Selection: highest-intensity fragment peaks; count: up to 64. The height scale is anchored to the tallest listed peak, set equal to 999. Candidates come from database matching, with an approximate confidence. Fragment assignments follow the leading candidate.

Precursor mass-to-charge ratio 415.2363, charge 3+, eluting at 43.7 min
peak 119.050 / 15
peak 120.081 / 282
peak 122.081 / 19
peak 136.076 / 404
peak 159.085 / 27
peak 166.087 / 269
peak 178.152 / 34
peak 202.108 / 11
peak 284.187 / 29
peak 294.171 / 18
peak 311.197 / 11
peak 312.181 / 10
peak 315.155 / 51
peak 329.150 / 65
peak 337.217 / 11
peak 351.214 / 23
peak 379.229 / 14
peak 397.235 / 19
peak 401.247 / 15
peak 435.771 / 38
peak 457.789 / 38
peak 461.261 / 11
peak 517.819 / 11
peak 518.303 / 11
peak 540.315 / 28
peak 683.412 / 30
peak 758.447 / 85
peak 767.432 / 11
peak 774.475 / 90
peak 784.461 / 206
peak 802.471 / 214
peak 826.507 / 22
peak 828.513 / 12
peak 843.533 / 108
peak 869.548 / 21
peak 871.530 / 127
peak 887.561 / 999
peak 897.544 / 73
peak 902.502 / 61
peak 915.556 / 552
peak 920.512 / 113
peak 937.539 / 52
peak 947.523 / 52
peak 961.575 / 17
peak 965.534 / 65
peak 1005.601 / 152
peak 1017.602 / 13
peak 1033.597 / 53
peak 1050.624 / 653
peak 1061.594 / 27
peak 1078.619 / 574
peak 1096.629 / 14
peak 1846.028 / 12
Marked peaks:
120.081 → F immonium
136.076 → Y immonium
166.087 → y1
329.150 → y2
351.214 → b5 2+
683.412 → b5-H2O
774.475 → a6
784.461 → b6-H2O
802.471 → b6
887.561 → a7
897.544 → b7-H2O
915.556 → b7
1050.624 → a8
1061.594 → b8-NH3
1078.619 → b8
Candidates, best first: {"RRPKYTIYF": "99%"}
PTMs: none
Theoretical neutral mass: 1242.6873 Da
Error: -0.2 ppm
Intensity explained: 76%
Cleavages seen: 4 of 8
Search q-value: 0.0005
Residues the ladder does not order: R1-Y5

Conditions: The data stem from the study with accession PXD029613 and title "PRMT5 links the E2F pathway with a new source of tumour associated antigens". Species: Homo sapiens. Sample details: strain: HCT116; material: colon cancer cells. The peptides went into the measurement without being digested by a protease. Acquisition was done on Orbitrap Fusion Lumos.